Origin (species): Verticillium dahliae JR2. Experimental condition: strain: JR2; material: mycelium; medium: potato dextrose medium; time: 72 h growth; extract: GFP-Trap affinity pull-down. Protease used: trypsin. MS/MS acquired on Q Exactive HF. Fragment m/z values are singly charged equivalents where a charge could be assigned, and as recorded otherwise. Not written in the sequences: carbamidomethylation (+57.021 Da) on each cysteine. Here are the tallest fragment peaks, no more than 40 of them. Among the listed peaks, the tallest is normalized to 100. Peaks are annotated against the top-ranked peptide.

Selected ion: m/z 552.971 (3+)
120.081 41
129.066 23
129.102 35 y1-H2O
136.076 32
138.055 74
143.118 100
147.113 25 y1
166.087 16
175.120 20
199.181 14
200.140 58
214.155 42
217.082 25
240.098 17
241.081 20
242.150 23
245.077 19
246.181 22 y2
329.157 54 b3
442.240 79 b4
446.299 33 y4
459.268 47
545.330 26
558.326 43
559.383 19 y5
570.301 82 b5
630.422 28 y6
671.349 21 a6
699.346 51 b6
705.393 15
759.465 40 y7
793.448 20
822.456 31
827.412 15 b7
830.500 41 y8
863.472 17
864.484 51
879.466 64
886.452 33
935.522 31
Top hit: RGDIQEQAEALSIVK
Estimated probability: 0.99
Competing matches: none
Modifications: none
Molecular formula: C70H121N21O25
Explained intensity: 38%
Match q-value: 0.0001
Precursor neutral mass: 1655.891 Da